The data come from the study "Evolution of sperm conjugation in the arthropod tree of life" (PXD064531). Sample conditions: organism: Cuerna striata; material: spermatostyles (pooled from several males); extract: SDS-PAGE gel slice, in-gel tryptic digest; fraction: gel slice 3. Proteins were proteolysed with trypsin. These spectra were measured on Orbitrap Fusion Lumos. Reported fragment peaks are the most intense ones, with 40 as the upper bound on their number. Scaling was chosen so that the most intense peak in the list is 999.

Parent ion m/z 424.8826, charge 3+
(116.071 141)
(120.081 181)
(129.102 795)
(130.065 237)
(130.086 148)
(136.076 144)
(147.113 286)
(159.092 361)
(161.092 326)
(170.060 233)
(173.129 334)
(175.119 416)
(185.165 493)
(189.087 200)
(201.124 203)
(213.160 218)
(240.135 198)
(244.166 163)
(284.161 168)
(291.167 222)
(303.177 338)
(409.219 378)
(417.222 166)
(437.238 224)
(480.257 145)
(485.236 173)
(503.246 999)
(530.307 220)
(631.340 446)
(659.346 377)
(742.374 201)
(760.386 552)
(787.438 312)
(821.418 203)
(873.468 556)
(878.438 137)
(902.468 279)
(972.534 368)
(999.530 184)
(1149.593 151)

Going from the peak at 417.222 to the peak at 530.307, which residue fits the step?
The gap is 113.085, which matches leucine or isoleucine (L/I), residue mass 113.084.

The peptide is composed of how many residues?
10 residues.

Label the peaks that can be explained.
159.092	W immonium
175.119	y1
303.177	y2
417.222	y3
485.236	int EINQ
530.307	y4
659.346	y5
787.438	y6
902.468	y7
999.530	y8

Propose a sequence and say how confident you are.
WSPDKEINQR
How sure: confident

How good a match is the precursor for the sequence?
Compared with the calculated m/z (424.8826), the error amounts to +0.1 ppm.

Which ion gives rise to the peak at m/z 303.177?
The peak at m/z 303.177 belongs to y2, i.e. the last 2 residues (QR), charge 1+.

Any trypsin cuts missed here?
The sequence shows 1: after K5.